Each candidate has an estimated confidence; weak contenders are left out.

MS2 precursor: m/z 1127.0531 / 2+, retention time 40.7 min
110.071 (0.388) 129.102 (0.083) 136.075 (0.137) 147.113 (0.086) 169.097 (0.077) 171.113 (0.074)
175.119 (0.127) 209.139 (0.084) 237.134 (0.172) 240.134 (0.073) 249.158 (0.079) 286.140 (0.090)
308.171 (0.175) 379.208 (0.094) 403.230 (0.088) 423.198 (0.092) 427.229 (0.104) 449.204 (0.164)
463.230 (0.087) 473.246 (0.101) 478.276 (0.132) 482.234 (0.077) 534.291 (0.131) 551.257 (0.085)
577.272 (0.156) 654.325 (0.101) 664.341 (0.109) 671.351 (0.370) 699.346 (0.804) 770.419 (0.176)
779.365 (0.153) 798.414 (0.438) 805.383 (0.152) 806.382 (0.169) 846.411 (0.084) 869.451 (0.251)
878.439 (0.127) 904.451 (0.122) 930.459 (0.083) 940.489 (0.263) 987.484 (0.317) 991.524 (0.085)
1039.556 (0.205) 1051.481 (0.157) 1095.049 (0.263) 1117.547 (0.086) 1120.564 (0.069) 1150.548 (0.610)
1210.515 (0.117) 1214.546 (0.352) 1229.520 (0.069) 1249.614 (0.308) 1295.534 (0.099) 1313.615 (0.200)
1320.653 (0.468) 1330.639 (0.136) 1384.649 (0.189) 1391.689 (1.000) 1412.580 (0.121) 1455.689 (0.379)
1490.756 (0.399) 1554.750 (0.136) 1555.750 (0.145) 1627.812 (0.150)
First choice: YIDGLHVAAVYGGASIEM[Oxidation]QSR - 99%
Modified residues: oxidation on M18
Molecular formula: C98H153N27O32S
Calculated monoisotopic mass: 2252.0896 Da
Mass error: +0.9 ppm
Bond coverage: 10 of 20
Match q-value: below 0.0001
Peak annotations: y1 (175.119), y6 (779.365), y10 (1051.481), y11 (1214.546), y12 (1313.615), y13 (1384.649), y14 (1455.689), y15 (1554.750), y16²⁺ (846.411), b4 (449.204), b6 (699.346), b7 (798.414), b8 (869.451), b9 (940.489), b10 (1039.556), y4-CH4SO (473.246), y9-CH4SO (930.459), y10-CH4SO (987.484), y11-CH4SO (1150.548), y12-CH4SO (1249.614), y13-CH4SO (1320.653), y14-CH4SO (1391.689), y15-CH4SO (1490.756), y16-CH4SO (1627.812), a2 (249.158), a6 (671.351), a7 (770.419), parent-CH4SO²⁺ (1095.049), int. IDG (286.140), int. GLH (308.171), int. HVAA (379.208), int. DGLH (423.198), immonium H (110.071), immonium Y (136.075), y15 isotope (1555.750)

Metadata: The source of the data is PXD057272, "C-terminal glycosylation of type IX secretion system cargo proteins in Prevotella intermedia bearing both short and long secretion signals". The sample analysed here came from Prevotella intermedia ATCC 25611 = DSM 20706. Experimental condition: strain: ATCC 25611; medium: brain-heart infusion and tryptic soy broth with hemin, vitamin K and cysteine; time: 24 h growth. Enzymatic digestion was performed using trypsin. The instrument used was Orbitrap Fusion Lumos.